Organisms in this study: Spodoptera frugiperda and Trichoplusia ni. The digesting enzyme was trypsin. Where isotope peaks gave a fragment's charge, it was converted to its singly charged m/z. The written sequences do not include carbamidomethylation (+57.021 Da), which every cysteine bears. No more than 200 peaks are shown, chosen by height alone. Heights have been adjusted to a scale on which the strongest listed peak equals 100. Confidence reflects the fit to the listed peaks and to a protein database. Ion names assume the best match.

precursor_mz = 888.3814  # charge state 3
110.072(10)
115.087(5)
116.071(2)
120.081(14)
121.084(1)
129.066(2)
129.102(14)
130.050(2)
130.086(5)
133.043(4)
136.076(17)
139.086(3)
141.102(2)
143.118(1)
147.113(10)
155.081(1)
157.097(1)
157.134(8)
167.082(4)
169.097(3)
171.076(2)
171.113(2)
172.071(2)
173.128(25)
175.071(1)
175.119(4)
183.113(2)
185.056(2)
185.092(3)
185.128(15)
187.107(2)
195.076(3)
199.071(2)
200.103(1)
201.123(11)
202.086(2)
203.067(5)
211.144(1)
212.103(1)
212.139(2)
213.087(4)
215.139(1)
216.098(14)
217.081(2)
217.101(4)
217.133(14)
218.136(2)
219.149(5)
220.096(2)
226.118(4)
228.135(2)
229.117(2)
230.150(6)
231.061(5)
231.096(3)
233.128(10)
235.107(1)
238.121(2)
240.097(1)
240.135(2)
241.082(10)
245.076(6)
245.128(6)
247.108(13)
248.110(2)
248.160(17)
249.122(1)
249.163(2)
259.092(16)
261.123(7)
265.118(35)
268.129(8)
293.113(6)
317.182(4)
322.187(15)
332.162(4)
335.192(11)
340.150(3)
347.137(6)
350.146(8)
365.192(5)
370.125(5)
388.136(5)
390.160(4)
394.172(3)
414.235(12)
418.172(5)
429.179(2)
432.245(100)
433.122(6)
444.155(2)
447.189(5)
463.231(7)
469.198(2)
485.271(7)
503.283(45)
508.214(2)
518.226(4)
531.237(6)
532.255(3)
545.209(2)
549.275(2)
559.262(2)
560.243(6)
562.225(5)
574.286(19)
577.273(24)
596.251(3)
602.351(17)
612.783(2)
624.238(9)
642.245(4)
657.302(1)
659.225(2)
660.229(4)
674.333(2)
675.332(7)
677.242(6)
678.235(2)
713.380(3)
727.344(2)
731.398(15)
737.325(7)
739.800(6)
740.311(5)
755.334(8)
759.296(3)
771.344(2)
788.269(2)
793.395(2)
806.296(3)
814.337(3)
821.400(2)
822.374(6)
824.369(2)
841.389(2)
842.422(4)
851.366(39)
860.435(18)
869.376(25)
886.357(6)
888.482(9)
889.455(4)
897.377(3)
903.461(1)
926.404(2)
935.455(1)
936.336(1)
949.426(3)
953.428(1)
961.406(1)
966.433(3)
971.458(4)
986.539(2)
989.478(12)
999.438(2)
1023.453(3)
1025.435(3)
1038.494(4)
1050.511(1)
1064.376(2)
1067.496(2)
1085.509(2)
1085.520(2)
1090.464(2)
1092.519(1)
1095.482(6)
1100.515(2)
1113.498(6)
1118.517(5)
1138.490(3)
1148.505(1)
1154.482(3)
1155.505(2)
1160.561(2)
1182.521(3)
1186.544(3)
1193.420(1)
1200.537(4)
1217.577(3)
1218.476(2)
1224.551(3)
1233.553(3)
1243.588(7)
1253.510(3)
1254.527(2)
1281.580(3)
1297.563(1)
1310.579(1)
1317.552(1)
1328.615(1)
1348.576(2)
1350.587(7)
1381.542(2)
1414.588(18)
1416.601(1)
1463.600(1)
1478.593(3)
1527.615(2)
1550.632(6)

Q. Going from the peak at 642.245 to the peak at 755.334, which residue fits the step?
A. Delta = 113.089; match: leucine or isoleucine (L/I) (residue mass 113.084).

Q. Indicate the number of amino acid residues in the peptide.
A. It contains 23 residues.

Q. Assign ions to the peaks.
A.
  147.11 y1 +K
  248.16 y2 +T
  335.19 y3 +S
  432.25 y4 +P
  503.28 y5 +A
  602.35 y6 +V
  731.40 y7 +E
  860.44 y8 +E
  989.48 y9 +E
  1118.52 y10 +E
  1233.55 y11 +D
  1348.58 y12 +D
  1463.60 y13 +D
  1550.63 y14 +S
  293.11 b2 +EY
  642.25 b5 +PDH
  755.33 b6 +L
  869.38 b7 +N
  966.43 b8 +P
  1113.50 b9 +F
  1200.54 b10 +S
  129.10 y1-H2O
  130.09 y1-NH3
  230.15 y2-H2O
  116.07 y2-NH3++
  317.18 y3-H2O
  414.24 y4-H2O
  485.27 y5-H2O
  713.38 y7-H2O
  842.42 y8-H2O
  971.46 y9-H2O
  1100.52 y10-H2O
  624.24 b5-H2O
  737.33 b6-H2O
  851.37 b7-H2O
  1095.48 b9-H2O
  1182.52 b10-H2O
  265.12 a2
  727.34 a6
  1085.51 a9
  141.10 internal AP-CO
  143.12 internal VA-CO
  157.10 internal PS-CO
  167.08 internal PS-H2O
  169.10 internal AP
  171.11 internal VA
  175.07 internal SD-CO
  185.06 internal SD-H2O
  185.09 internal PS
  201.12 internal EV-CO
  203.07 internal SD
  212.10 internal NP
  213.09 internal PD
  217.08 internal DE-CO
  217.13 internal PF-CO
  228.14 internal LN
  229.12 internal EV
  231.06 internal DD
  231.10 internal EE-CO
  233.13 internal YP-CO
  235.11 internal FS
  241.08 internal EE-H2O
  245.08 internal DE
  245.13 internal PF
  259.09 internal EE
  261.12 internal YP
  332.16 internal PFS
  350.15 internal PDH
  365.19 internal HLN
  370.13 internal EEE-H2O
  388.14 internal EEE
  433.12 internal SDDD
  447.19 internal PFSD
  463.23 internal PDHL
  577.27 internal PDHLN
  677.24 internal PFSDDD
  110.07 immonium H
  120.08 immonium F
  136.08 immonium Y
  121.08 immonium F isotope
  218.14 internal PF-CO isotope
  249.16 y2 isotope

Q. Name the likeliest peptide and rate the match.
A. EYPDHLNPFSDDDEEEEVAPSTK 0.99

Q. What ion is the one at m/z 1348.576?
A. Ion: y12. m/z: 1348.576. Corresponds to the last 12 residues (DDEEEEVAPSTK), charge 1+.

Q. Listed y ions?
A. y1, y2, y3, y4, y5, y6, y7, y8, y9, y10, y11, y12, y13 and y14.